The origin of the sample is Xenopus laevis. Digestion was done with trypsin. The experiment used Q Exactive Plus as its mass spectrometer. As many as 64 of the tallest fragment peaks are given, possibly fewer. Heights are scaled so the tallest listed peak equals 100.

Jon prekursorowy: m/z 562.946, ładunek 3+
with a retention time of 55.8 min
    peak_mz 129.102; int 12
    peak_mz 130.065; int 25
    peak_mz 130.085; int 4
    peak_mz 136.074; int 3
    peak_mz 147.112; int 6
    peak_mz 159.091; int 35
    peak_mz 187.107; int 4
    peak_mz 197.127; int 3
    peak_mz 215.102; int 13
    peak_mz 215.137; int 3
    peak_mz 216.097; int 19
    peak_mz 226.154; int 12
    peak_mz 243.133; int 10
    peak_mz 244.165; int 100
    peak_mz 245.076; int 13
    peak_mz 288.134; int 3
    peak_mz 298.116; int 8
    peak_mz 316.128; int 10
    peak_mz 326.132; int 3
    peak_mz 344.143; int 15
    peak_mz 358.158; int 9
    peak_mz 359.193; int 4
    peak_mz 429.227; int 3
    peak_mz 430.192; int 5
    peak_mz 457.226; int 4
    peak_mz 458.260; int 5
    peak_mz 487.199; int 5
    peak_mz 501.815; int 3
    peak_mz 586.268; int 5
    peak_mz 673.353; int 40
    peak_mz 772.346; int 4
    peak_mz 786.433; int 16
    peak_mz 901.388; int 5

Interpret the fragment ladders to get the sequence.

The precursor is at m/z 562.946, its charge is 3+, and its neutral mass is 1685.816 Da.

y ions in order from the C-terminus, measured from water plus a proton (19.018):
y1 147.112: +128.094 = K
y2 244.165: +97.053 = P
y3 359.193: +115.028 = D
y4 458.260: +99.067 = V
y6 673.353: +215.093 = possibly N + T, or Q + S (order not shown)
y7 786.433: +113.080 = L/I
MH+ exceeds the last y ion by 900.39, corresponding to a gap, not read here

In the b series, reading runs from the N-terminus and begins at a proton (1.007):
b2 215.102: +214.095 = possibly D + V (order not shown)
b3 344.143: +129.041 = E
b4 457.226: +113.083 = L/I
b5 586.268: +129.042 = E
b6 772.346: +186.078 = W
b7 901.388: +129.042 = E

Putting the steps together: [214.095 Da]ELEWEL[215.093 Da]VDPK. This is not a full sequence. Mass does not tell L from I, so L stands for either.

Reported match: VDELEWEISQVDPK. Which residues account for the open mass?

VD weighs 214.095, for the gap of 214.095.
SQ weighs 215.091, for the gap of 215.093.
Total: 1685.815 Da calculated, 1685.816 Da from the precursor.

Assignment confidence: very high
Ions assigned: y(1)-H2O (129.102); y(1)-NH3 (130.085); y(1) (147.112); W immonium (159.091); a(2) (187.107); b(2) (215.102); int(EL-CO) (215.137); int(SQ) (216.097); y(2)-H2O (226.154); int(EL) (243.133); y(2) (244.165); int(DE) (245.076); int(EW-CO) (288.134); int(EW-H2O) (298.116); int(EW) (316.128); b(3)-H2O (326.132); b(3) (344.143); int(DEL) (358.158); y(3) (359.193); int(SQVD) (430.192); b(4) (457.226); y(4) (458.260); int(DELE) (487.199); b(5) (586.268); y(6) (673.353); b(6) (772.346); y(7) (786.433); b(7) (901.388)